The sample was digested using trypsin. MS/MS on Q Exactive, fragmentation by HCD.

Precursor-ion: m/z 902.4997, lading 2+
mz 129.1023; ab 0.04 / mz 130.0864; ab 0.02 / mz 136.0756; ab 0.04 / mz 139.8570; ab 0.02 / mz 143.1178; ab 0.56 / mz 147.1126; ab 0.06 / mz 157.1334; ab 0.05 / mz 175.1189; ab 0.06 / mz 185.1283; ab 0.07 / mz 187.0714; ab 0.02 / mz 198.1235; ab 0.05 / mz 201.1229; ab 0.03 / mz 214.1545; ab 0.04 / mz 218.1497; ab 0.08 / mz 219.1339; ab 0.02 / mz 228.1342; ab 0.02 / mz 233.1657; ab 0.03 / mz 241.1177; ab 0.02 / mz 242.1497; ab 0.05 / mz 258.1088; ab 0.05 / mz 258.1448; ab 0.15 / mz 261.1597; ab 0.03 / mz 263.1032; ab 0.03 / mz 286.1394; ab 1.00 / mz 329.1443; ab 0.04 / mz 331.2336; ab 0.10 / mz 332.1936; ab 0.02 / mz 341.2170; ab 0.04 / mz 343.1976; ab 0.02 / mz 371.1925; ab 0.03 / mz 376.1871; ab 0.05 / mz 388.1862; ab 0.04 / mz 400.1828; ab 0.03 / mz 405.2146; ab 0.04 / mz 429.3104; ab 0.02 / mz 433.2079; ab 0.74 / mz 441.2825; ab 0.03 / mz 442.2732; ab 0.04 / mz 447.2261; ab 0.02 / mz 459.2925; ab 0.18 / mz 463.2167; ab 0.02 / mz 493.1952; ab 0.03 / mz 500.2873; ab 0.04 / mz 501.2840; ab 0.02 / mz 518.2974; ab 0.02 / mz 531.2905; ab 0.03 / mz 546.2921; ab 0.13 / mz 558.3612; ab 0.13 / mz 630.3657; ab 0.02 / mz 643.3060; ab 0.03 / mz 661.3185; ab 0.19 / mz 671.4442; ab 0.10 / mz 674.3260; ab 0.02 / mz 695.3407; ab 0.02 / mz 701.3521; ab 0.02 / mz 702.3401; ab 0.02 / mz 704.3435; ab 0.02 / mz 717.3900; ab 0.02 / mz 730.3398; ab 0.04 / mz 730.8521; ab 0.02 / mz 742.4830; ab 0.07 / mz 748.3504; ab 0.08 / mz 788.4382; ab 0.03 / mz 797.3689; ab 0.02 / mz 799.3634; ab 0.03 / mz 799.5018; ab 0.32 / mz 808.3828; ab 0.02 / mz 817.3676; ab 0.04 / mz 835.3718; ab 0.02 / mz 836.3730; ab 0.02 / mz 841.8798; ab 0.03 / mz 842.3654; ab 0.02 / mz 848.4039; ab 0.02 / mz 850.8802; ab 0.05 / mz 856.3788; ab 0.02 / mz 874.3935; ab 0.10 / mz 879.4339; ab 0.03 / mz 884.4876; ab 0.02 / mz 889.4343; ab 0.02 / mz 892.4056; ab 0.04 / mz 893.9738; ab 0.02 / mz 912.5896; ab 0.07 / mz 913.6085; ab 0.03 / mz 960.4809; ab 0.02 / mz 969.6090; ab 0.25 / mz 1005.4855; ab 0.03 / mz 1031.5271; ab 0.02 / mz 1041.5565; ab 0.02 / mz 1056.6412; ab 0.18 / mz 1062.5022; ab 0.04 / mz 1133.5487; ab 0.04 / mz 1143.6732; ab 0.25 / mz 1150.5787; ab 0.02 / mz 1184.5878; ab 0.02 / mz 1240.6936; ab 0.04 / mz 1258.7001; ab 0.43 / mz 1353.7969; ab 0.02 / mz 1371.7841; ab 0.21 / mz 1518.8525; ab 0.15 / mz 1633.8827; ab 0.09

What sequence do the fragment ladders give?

Neutral precursor mass: 1802.985 Da, from m/z 902.4997 at charge 2+.

y-ion ladder, read starting at the C-terminus, from H2O plus a proton (19.018):
y1 147.1126: +128.0948 = K
y2 218.1497: +71.0371 = A
y3 331.2336: +113.0839 = L/I
y4 459.2925: +128.0589 = Q
y5 558.3612: +99.0687 = V
y6 671.4442: +113.0830 = L/I
y7 742.4830: +71.0388 = A
y8 799.5018: +57.0188 = G
y9 912.5896: +113.0878 = L/I
y10 969.6090: +57.0194 = G
y11 1056.6412: +87.0322 = S
y12 1143.6732: +87.0320 = S
y13 1258.7001: +115.0269 = D
y14 1371.7841: +113.0840 = L/I
y15 1518.8525: +147.0684 = F
y16 1633.8827: +115.0302 = D
Between the last y ion and the whole peptide (MH+): 170.11 = L/I with the terminal +57.02

b ladder, starting at 1.007 for a proton, read from the N-terminus:
b2 286.1394: +285.1321 = a gap, perhaps E + R, or V + W
b3 433.2079: +147.0685 = F
b4 546.2921: +113.0842 = L/I
b5 661.3185: +115.0264 = D
b6 748.3504: +87.0319 = S
b8 892.4056: +144.0552 = a gap, perhaps G + S
b9 1005.4855: +113.0799 = L/I
b10 1062.5022: +57.0167 = G
b11 1133.5487: +71.0465 = A

The matching sequence is (cam)-IDFLDSSGLGALVQLAK, which has a calculated mass of 1802.978 Da. Telling L from I takes more than these masses.

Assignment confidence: good
Peak identities:
129.1023 → y1-H2O
130.0864 → y1-NH3
143.1178 → a1
147.1126 → y1
157.1334 → AL-CO internal
185.1283 → AL internal
201.1229 → y2-NH3
214.1545 → QL-CO internal
218.1497 → y2
228.1342 → VQ internal
233.1657 → FL-CO internal
242.1497 → QL internal
258.1448 → a2
261.1597 → FL internal
263.1032 → DF internal
286.1394 → b2
331.2336 → y3
341.2170 → LVQ internal
376.1871 → DFL internal
405.2146 → a3
433.2079 → b3
441.2825 → y4-H2O
459.2925 → y4
463.2167 → FLDS internal
518.2974 → a4
546.2921 → b4
558.3612 → y5
643.3060 → b5-H2O
661.3185 → b5
671.4442 → y6
730.3398 → b6-H2O
742.4830 → y7
748.3504 → b6
799.5018 → y8
817.3676 → b7-H2O
874.3935 → b8-H2O
892.4056 → b8
912.5896 → y9
969.6090 → y10
1005.4855 → b9
1056.6412 → y11
1062.5022 → b10
1133.5487 → b11
1143.6732 → y12
1240.6936 → y13-H2O
1258.7001 → y13
1371.7841 → y14
1518.8525 → y15
1633.8827 → y16